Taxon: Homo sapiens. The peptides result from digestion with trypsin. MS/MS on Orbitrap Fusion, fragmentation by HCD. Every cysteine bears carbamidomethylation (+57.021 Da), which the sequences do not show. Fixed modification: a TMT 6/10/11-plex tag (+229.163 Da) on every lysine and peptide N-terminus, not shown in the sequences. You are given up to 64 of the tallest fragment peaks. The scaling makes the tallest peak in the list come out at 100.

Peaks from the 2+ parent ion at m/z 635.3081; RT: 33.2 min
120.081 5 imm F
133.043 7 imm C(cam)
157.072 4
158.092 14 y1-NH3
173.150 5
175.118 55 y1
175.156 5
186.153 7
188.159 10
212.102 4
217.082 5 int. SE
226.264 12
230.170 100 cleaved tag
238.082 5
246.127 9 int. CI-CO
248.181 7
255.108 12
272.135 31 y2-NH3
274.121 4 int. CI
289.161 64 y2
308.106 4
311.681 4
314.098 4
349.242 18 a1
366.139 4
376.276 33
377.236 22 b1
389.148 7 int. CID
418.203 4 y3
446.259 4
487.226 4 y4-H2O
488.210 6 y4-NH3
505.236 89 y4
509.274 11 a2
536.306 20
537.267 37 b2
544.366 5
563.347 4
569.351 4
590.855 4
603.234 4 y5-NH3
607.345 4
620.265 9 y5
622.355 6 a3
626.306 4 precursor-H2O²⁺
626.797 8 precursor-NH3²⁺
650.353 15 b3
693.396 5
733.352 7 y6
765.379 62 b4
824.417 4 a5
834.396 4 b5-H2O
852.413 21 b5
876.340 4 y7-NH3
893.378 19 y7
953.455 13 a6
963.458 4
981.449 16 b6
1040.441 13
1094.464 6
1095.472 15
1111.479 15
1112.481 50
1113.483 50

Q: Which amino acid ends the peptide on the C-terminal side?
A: R, that is, arginine.

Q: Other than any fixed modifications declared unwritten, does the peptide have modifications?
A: The answer is no.

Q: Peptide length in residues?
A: Residue count: 8.

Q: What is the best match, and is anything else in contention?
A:
1. FCIDSENR	0.99

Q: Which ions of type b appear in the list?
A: b1, b2, b3, b4, b5 and b6.

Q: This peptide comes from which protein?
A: Serine/threonine-protein kinase 38-like (STK38L, Q9Y2H1), residues 361 to 368.

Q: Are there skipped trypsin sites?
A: None present.